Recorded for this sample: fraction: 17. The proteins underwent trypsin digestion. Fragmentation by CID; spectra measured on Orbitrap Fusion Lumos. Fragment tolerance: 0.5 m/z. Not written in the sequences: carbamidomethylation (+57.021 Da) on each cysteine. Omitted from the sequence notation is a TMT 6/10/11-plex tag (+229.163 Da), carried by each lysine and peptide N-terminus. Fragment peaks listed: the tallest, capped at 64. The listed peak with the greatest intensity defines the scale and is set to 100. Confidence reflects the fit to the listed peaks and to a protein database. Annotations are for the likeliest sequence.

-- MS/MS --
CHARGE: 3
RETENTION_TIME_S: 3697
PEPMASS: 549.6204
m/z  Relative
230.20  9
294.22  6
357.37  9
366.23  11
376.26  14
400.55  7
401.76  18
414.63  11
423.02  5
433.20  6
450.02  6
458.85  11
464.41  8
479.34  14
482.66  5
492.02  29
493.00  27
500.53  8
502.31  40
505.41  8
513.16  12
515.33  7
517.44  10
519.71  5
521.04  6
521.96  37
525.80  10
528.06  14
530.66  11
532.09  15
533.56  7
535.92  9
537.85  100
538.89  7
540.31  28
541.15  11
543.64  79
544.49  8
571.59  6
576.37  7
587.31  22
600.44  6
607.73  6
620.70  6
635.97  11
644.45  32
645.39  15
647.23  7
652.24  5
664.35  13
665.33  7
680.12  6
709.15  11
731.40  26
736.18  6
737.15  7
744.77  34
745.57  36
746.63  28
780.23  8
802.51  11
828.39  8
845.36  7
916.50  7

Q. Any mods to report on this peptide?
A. No, none to report.

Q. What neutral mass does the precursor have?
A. 1645.839 Da, calculated as (m/z − 1.00728) × 3.

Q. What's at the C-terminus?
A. Arginine [R].

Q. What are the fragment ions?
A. 376.26 [y3 +SNR], 587.31 [y5 +PN], 294.22 [y5^2+], 644.45 [y6 +G], 366.23 [y7^2+ +S], 845.36 [y8 +N], 600.44 [b4], 802.51 [b6 +MA], 502.31 [b8^2+ +NS], 680.12 [b12^2+], 737.15 [b13^2+ +N], 828.39 [y8-NH3], 521.96 [b9-H2O^2+], 458.85 [y9^2+ or b7^2+], 731.40 [y7 or b5], 543.64 [precursor-H2O^3+], 645.39 [y6 13C]

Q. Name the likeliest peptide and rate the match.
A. {"GILSMANSGPNSNR": "high"}

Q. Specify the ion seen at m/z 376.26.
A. m/z 376.26, ion y3, the last 3 residues (SNR), charge 1+.

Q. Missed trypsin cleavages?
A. None were missed.